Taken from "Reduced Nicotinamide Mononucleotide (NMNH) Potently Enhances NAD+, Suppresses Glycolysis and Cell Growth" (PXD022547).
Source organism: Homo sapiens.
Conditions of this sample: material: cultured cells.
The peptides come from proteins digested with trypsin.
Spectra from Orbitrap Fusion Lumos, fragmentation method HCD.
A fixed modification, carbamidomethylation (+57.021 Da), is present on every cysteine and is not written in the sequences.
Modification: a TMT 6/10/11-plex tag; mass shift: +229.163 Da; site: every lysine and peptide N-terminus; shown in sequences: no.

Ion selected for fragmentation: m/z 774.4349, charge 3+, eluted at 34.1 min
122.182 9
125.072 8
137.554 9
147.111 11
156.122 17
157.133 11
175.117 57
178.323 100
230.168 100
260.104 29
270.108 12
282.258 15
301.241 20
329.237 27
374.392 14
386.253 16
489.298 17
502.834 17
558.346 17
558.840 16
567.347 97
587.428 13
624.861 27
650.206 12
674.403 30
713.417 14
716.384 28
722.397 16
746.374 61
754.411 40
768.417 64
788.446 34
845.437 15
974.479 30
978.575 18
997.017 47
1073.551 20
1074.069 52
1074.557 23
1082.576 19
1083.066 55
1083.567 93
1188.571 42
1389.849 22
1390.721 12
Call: VGGTSDVEVN(+0.98)EKKDR (prob. 99%)
Modifications: deamidation on N10; Chemical formula: C90[13C]12H172N23[15N]3O34; Precursor error: -0.6 ppm; Protein match: 60 kDa heat shock protein, mitochondrial (HSPD1, P10809); Location: 406-420
Fragment assignments: y1 175.117 | y4²⁺ 502.834 | y5²⁺ 567.347 | y6²⁺ 624.861 | y7²⁺ 674.403 | y9²⁺ 788.446 | y14²⁺ 997.017 | b1 329.237 | b2 386.253 | b6 746.374 | b7 845.437 | b8 974.479 | b9 1073.551 | b10 1188.571 | b14²⁺ 1074.069 | y5-H2O²⁺ 558.346 | y5-NH3²⁺ 558.840 | a1 301.241 | prec-H2O³⁺ 768.417 | whole tag 230.168 | b9 isotope 1074.557